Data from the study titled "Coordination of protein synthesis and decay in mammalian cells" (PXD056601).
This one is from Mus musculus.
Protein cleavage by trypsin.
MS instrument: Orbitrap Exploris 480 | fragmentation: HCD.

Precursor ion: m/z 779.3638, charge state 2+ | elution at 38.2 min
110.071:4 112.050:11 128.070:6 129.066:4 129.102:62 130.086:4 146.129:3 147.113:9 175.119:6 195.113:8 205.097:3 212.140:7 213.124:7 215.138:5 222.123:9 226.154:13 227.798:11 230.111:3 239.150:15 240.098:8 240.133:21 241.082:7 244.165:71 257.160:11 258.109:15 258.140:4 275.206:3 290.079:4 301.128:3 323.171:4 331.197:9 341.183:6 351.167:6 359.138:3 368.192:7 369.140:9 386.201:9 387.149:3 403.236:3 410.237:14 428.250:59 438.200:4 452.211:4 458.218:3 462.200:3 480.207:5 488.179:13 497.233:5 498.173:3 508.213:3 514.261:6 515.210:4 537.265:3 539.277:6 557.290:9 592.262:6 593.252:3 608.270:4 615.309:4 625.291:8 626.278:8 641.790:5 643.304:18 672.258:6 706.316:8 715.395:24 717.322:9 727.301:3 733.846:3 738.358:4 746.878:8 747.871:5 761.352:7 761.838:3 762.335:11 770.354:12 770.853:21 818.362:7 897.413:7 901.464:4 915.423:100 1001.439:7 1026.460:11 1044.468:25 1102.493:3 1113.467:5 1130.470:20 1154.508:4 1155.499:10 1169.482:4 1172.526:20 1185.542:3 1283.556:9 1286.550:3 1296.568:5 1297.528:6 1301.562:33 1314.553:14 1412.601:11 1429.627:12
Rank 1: KQQ(+0.98)QEPTC(+57.02)EPSPK
Probability correct: 99%
Chemical formula: C64H104N18O25S
Calculated mass: 1556.7141 Da
Precursor mass error: -0.7 ppm
Matched intensity: 75%
Backbone bonds with an ion: 12 of 12
From protein: High mobility group protein HMGI-C (Hmga2, P52927)
Order not fixed by the main ion series: none
Annotated peaks: 129.102 (y1-H2O); 130.086 (y1-NH3); 147.113 (y1); 226.154 (y2-H2O); 230.111 (int. QQ(+0.98)-CO); 239.150 (b2-H2O); 240.133 (b2-NH3); 244.165 (y2); 257.160 (b2); 258.109 (int. QQ(+0.98)); 290.079 (int. C(+57.02)E); 331.197 (y3); 359.138 (int. PTC(+57.02)); 368.192 (b3-H2O); 369.140 (int. Q(+0.98)QE-H2O); 386.201 (b3); 387.149 (int. Q(+0.98)QE); 410.237 (y4-H2O); 428.250 (y4); 458.218 (y8++); 488.179 (int. EPTC(+57.02)); 497.233 (b4-NH3); 514.261 (b4); 515.210 (int. QQ(+0.98)QE); 539.277 (y5-H2O); 557.290 (y5); 615.309 (a5); 625.291 (b5-H2O); 626.278 (b5-NH3); 643.304 (b5); 706.316 (b12++); 717.322 (y6); 770.354 (precursor-H2O++); 770.853 (precursor-NH3++); 818.362 (y7); 897.413 (y8-H2O); 915.423 (y8); 1001.439 (b8); 1026.460 (y9-H2O); 1044.468 (y9); 1113.467 (b9-NH3); 1130.470 (b9); 1154.508 (y10-H2O); 1155.499 (y10-NH3); 1172.526 (y10); 1283.556 (y11-H2O); 1296.568 (b11-H2O); 1297.528 (b11-NH3); 1301.562 (y11); 1314.553 (b11); 1412.601 (y12-NH3); 1429.627 (y12)